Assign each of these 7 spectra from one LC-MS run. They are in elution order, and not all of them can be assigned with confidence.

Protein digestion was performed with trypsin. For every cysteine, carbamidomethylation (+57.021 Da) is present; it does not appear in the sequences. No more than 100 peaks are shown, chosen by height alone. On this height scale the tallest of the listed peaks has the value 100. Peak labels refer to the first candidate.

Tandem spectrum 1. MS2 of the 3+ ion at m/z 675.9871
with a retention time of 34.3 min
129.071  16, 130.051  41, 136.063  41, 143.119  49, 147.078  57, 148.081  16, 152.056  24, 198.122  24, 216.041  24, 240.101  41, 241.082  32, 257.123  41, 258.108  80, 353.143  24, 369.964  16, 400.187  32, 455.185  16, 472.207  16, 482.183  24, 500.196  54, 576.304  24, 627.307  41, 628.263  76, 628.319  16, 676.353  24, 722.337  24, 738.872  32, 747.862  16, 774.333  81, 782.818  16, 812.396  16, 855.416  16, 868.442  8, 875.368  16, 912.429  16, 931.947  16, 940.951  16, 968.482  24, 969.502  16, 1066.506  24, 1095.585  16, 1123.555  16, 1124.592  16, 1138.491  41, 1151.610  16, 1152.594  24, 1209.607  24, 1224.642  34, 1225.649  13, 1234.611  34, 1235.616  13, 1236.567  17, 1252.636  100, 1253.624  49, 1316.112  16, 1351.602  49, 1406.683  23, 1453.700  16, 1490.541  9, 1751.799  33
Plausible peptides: unidentified

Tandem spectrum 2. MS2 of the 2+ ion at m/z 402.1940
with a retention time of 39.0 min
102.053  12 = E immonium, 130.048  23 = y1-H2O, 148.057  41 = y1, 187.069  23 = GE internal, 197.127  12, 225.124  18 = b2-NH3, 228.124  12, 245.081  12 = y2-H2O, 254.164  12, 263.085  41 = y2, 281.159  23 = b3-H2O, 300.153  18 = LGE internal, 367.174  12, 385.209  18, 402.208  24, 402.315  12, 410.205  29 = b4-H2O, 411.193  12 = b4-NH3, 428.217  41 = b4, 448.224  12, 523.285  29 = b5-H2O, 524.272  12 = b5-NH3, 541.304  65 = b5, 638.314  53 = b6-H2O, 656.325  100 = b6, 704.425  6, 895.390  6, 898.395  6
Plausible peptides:
1. QLGELDE, 75%

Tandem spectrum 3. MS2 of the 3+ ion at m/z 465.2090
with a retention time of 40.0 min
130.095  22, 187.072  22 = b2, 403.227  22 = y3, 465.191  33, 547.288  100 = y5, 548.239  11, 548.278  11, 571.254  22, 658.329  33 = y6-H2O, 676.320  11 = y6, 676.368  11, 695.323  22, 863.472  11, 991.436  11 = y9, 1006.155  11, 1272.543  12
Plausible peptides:
1. DASESDIEGSLDR, 90%

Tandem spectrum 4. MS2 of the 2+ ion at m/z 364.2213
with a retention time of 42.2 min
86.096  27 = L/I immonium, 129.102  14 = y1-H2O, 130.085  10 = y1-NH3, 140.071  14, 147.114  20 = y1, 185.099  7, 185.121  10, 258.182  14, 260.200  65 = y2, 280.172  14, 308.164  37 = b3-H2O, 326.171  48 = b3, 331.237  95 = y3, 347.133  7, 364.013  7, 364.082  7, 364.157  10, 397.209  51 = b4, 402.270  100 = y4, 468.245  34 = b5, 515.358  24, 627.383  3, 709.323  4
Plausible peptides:
1. PIDAALK, 50%

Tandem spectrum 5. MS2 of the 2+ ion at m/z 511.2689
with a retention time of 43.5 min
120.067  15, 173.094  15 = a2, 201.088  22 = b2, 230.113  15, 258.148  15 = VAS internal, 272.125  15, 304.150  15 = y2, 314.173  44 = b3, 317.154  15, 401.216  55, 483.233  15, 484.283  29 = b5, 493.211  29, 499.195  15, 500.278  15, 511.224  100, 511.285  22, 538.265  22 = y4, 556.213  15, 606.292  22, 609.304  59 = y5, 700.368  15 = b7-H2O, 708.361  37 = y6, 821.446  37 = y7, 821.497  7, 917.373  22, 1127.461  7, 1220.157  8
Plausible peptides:
1. AEIVASFER, 80%

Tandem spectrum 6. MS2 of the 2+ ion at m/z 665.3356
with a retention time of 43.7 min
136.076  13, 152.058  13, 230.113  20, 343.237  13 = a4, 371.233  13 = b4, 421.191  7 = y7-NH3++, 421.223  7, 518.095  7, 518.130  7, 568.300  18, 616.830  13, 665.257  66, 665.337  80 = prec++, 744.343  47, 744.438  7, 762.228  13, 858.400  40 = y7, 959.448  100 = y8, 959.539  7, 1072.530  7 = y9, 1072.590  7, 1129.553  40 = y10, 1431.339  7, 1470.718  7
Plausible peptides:
1. SLGITNPDEIDR, 90%

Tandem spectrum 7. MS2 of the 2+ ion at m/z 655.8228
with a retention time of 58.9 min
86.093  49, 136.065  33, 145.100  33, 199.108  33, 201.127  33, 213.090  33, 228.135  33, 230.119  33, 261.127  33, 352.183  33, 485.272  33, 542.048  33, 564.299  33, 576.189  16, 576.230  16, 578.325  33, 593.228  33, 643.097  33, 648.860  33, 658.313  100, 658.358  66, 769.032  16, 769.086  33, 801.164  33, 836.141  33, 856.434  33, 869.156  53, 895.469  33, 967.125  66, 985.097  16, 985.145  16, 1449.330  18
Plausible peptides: no confident match